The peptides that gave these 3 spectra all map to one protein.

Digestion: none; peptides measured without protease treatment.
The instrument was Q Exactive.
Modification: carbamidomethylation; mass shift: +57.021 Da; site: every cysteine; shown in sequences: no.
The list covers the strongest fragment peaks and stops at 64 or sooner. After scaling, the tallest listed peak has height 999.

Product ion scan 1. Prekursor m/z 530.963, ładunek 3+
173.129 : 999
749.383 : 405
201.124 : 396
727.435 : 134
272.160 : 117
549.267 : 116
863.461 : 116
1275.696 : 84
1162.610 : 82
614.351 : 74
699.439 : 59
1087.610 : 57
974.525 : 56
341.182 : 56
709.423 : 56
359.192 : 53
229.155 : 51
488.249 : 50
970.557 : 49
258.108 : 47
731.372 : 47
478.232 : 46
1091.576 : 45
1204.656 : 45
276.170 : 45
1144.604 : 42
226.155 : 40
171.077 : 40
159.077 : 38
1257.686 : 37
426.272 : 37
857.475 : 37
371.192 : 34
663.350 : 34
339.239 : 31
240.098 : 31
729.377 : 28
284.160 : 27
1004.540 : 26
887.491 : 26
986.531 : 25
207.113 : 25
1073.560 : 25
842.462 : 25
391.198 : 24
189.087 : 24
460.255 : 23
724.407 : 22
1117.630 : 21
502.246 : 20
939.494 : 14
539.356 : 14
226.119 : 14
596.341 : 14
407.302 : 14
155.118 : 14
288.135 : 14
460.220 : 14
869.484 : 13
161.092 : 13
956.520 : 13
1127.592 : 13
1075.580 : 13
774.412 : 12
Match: SIASFKDPKISTSLP 0.99
Fragment assignments: 159.077 -> int(AS); 161.092 -> int(ST-CO); 171.077 -> int(ST-H2O); 173.129 -> a2; 189.087 -> int(ST); 201.124 -> b2; 226.155 -> int(PK); 229.155 -> y2; 272.160 -> b3; 276.170 -> int(FK); 339.239 -> int(PKI); 341.182 -> b4-H2O; 359.192 -> b4; 391.198 -> int(FKD); 426.272 -> int(PKIS); 478.232 -> int(SFKD); 488.249 -> b5-H2O; 614.351 -> int(PKISTS); 727.435 -> y7-H2O; 731.372 -> b7-H2O; 749.383 -> b7; 956.520 -> b9-H2O; 974.525 -> b9; 1087.610 -> b10; 1257.686 -> b12-H2O; 1275.696 -> b12

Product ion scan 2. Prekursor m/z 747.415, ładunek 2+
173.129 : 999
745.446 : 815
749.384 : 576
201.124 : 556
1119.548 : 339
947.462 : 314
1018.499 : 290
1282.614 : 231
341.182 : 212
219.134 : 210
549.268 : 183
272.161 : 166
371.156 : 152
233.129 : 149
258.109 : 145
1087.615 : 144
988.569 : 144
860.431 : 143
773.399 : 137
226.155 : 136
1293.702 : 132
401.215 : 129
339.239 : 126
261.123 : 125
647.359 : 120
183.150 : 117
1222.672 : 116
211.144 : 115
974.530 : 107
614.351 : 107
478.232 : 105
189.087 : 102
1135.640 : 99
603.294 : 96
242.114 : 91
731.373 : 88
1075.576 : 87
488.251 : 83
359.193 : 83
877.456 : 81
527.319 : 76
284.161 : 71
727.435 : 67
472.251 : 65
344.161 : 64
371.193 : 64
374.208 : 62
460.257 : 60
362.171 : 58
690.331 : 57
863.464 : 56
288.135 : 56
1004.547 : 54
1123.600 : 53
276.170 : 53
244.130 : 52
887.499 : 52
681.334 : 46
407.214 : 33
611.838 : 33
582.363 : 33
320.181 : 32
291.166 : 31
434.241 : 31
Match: SIASFKDPKISTSL 0.99
Fragment assignments: 173.129 -> a2; 189.087 -> int(ST); 201.124 -> b2; 219.134 -> y2; 226.155 -> int(PK); 244.130 -> int(KD); 272.161 -> b3; 276.170 -> int(FK); 320.181 -> y3; 339.239 -> int(PKI); 341.182 -> b4-H2O; 359.193 -> b4; 407.214 -> y4; 434.241 -> int(ASFK); 478.232 -> int(SFKD); 488.251 -> b5-H2O; 527.319 -> int(PKIST); 611.838 -> y11 2+; 614.351 -> int(PKISTS); 647.359 -> y12 2+; 727.435 -> y7-H2O; 731.373 -> b7-H2O; 745.446 -> y7; 749.384 -> b7; 974.530 -> b9; 988.569 -> y9; 1087.615 -> b10; 1135.640 -> y10; 1222.672 -> y11; 1293.702 -> y12

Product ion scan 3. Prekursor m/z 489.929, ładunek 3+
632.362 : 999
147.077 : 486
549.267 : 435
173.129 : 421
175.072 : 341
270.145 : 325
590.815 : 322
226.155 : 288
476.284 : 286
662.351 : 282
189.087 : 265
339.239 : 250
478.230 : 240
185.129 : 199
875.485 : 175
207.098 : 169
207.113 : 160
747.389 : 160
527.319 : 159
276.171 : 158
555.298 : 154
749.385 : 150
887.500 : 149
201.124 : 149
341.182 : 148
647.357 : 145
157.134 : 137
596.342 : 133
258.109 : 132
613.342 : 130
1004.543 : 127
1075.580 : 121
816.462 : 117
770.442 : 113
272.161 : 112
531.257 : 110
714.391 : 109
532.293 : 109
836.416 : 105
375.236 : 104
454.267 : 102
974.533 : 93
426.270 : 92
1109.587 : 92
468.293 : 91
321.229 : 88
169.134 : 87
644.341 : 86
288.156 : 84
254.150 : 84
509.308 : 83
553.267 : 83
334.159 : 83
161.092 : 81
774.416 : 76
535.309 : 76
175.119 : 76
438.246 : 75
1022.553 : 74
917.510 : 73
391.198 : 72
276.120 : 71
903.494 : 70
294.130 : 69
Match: SSIASFKDPKISTS 0.99
Fragment assignments: 147.077 -> a2; 157.134 -> int(IA-CO); 173.129 -> int(SI-CO); 175.072 -> b2; 185.129 -> int(IA); 189.087 -> y2-H2O; 201.124 -> int(SI); 207.098 -> y2; 226.155 -> int(PK); 254.150 -> int(SIA-H2O); 270.145 -> b3-H2O; 272.161 -> int(SIA); 276.120 -> y3-H2O; 276.171 -> int(FK); 288.156 -> b3; 294.130 -> y3; 339.239 -> int(PKI); 341.182 -> b4-H2O; 391.198 -> int(FKD); 426.270 -> int(PKIS); 438.246 -> y8 2+; 454.267 -> int(DPKI); 478.230 -> int(SFKD); 527.319 -> int(PKIST); 535.309 -> y5; 555.298 -> y10 2+; 590.815 -> y11 2+; 632.362 -> y6; 647.357 -> y12 2+; 747.389 -> y7; 836.416 -> b8; 875.485 -> y8; 1004.543 -> y9-H2O; 1022.553 -> y9; 1109.587 -> y10

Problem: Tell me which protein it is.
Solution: Plastin-2 (Lcp1, Q61233, Mus musculus).

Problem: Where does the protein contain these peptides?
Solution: SSIASFKDPKISTS (536-549), SIASFKDPKISTSL (537-550), SIASFKDPKISTSLP (537-551).

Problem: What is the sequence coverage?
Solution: 16 of 627 residues (3%).